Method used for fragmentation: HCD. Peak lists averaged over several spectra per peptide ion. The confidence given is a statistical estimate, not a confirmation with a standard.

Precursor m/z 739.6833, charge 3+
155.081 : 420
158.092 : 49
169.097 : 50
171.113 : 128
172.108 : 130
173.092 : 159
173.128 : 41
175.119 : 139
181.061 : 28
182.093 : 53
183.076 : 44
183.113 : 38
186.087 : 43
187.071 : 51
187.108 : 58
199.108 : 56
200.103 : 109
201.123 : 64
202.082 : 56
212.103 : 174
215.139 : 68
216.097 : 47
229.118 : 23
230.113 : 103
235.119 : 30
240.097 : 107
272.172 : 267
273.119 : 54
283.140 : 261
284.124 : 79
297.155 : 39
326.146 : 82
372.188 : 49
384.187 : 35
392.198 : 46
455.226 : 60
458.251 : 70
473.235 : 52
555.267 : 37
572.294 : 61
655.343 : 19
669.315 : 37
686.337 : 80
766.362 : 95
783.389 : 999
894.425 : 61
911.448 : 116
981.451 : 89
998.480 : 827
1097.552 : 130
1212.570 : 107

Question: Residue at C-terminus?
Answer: Arginine (R)

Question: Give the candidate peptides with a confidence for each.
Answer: ATQATLSNAM[Oxidation]DVSQPNNWPR, 0.99

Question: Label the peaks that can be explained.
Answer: 155.081 [b2-H2O]; 158.092 [y1-NH3]; 169.097 [internal VS-H2O]; 172.108 [internal QA-CO]; 173.092 [b2]; 173.128 [internal LS-CO]; 175.119 [y1]; 183.113 [internal LS-H2O]; 186.087 [internal NA]; 187.108 [internal VS]; 200.103 [internal QA]; 201.123 [internal LS]; 202.082 [internal SN]; 212.103 [internal PN]; 215.139 [internal TL]; 216.097 [internal SQ]; 230.113 [internal TQ]; 272.172 [y2]; 273.119 [internal SNA]; 283.140 [b3-H2O]; 284.124 [b3-NH3]; 326.146 [internal PNN]; 372.188 [b4]; 392.198 [y6++]; 455.226 [b5-H2O]; 458.251 [y3]; 473.235 [b5]; 555.267 [y4-NH3]; 572.294 [y4]; 655.343 [b7-H2O]; 669.315 [y5-NH3]; 686.337 [y5]; 766.362 [y6-NH3]; 783.389 [y6]; 894.425 [y7-NH3]; 911.448 [y7]; 981.451 [y8-NH3]; 998.480 [y8]; 1097.552 [y9]; 1212.570 [y10]

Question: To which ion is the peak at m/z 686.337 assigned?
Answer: The peak at m/z 686.337 belongs to y5, i.e. the last 5 residues (NNWPR), charge 1+.